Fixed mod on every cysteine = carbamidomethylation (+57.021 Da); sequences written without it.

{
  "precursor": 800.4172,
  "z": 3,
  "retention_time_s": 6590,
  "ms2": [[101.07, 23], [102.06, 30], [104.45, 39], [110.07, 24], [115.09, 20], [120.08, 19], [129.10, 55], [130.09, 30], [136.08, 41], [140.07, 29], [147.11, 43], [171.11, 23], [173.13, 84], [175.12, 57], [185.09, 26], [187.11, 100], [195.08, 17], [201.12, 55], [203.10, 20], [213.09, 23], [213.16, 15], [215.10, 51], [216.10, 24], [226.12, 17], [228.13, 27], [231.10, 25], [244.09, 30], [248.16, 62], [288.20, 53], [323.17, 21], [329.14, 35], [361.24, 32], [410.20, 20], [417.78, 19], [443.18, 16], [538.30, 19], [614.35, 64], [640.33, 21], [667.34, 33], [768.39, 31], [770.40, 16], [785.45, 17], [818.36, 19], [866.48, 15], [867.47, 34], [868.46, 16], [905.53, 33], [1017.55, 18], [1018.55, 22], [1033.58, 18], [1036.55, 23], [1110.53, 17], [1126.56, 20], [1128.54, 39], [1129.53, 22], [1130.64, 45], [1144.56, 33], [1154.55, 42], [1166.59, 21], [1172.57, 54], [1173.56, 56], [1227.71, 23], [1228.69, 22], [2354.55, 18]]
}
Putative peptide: ETTEANRPTATPPQSSSALVITK - 0.90
Mods: none
Formula: C101H171N29O38
Calculated monoisotopic mass: 2398.2340 Da
Share of listed intensity explained: 38%
Bond coverage: 8 of 22
Marked peaks:
m/z 147.11: y1
m/z 248.16: y2
m/z 361.24: y3
m/z 905.53: y9
m/z 1033.58: y10
m/z 1130.64: y11
m/z 1227.71: y12
m/z 614.35: y12++
m/z 231.10: b2
m/z 1172.57: b11
m/z 129.10: y1-H2O
m/z 130.09: y1-NH3
m/z 213.09: b2-H2O
m/z 443.18: b4-H2O
m/z 1154.55: b11-H2O
m/z 102.06: a1
m/z 203.10: a2
m/z 1144.56: a11
m/z 323.17: internal PPQ
m/z 410.20: internal PPQS
m/z 101.07: Q immonium
m/z 1173.56: b11 iso1

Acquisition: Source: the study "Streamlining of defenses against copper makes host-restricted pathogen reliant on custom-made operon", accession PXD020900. Biological source: Bordetella bronchiseptica. Recorded for this sample: material: cells; medium: Stainer-Scholte medium. The peptides come from proteins digested with trypsin. These spectra were measured on Q Exactive.